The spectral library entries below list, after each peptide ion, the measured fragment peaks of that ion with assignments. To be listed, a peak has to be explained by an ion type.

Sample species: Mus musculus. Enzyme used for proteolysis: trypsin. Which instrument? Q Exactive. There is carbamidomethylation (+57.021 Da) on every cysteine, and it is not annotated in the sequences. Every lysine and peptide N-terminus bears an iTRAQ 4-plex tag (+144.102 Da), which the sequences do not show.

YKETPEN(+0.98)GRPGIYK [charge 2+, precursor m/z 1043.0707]
m/z 145.108 I 28 whole tag
m/z 155.081 I 4 internal-PG
m/z 214.130 I 3 internal-GR
m/z 268.165 I 4 internal-PGI
m/z 291.215 I 36 y1
m/z 308.173 I 6 b1
m/z 402.246 I 7 internal-KE
m/z 454.278 I 36 y2
m/z 552.375 I 11 a2
m/z 580.371 I 18 b2
m/z 624.379 I 4 y4
m/z 681.418 I 16 a3
m/z 709.413 I 35 b3
m/z 721.437 I 61 y5
m/z 782.464 I 7 a4
m/z 792.451 I 26 b4-H2O
m/z 810.460 I 12 b4
m/z 917.537 I 17 y7-NH3
m/z 934.558 I 100 y7
m/z 1032.559 I 6 y8-NH3
m/z 1034.061 I 9 p-H2O++
m/z 1036.555 I 6 b6
m/z 1049.585 I 22 y8
m/z 1151.583 I 16 b7
m/z 1257.670 I 4 y10-H2O
m/z 1275.678 I 25 y10
m/z 1376.721 I 10 y11
m/z 1505.772 I 8 y12
Certainty: firm

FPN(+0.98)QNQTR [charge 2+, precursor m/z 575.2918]
m/z 145.108 I 100 whole tag
m/z 158.092 I 6 y1-NH3
m/z 175.119 I 23 y1
m/z 264.183 I 15 a1
m/z 292.178 I 18 b1
m/z 341.145 I 5 internal-PN(+0.98)Q
m/z 404.225 I 8 y3
m/z 429.706 I 8 y7++
m/z 501.240 I 5 y4-NH3
m/z 504.258 I 8 b3
m/z 518.272 I 6 y4
m/z 628.317 I 6 y5-H2O
m/z 629.301 I 10 y5-NH3
m/z 646.327 I 84 y5
m/z 744.329 I 11 y6-NH3
m/z 761.354 I 64 y6
m/z 840.397 I 11 y7-H2O
m/z 841.382 I 11 y7-NH3
m/z 858.406 I 100 y7
Certainty: firm

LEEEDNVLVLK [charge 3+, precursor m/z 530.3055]
m/z 102.055 I 5 imm(E)
m/z 145.108 I 16 whole tag
m/z 185.165 I 16 internal-VL-CO
m/z 213.160 I 7 internal-VL
m/z 230.077 I 5 internal-DN
m/z 230.198 I 5 a1
m/z 258.193 I 12 b1
m/z 291.215 I 81 y1
m/z 387.236 I 9 b2
m/z 404.299 I 96 y2
m/z 488.282 I 4 a3
m/z 503.367 I 64 y3
m/z 516.279 I 22 b3
m/z 616.451 I 37 y4
m/z 645.321 I 21 b4
m/z 742.337 I 5 b5-H2O
m/z 760.348 I 58 b5
m/z 846.395 I 11 a6
m/z 856.380 I 5 b6-H2O
m/z 857.366 I 5 b6-NH3
m/z 874.391 I 100 b6
m/z 945.463 I 6 a7
m/z 973.460 I 28 b7
Certainty: firm

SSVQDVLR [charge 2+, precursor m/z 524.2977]
m/z 145.108 I 74 whole tag
m/z 158.092 I 13 y1-NH3
m/z 175.119 I 94 y1
m/z 204.145 I 16 a1
m/z 232.141 I 20 b1
m/z 244.093 I 10 internal-QD
m/z 271.176 I 21 y2-NH3
m/z 288.203 I 11 y2
m/z 319.173 I 21 b2
m/z 343.161 I 12 internal-VQD
m/z 387.271 I 100 y3
m/z 390.247 I 16 a3
m/z 400.231 I 8 b3-H2O
m/z 418.244 I 27 b3
m/z 430.193 I 7 internal-SVQD
m/z 485.272 I 7 y4-NH3
m/z 502.299 I 17 y4
m/z 546.302 I 21 b4
m/z 613.326 I 8 y5-NH3
m/z 630.357 I 29 y5
m/z 661.328 I 99 b5
m/z 729.427 I 19 y6
m/z 760.396 I 22 b6
m/z 816.458 I 73 y7
m/z 873.478 I 9 b7
Certainty: firm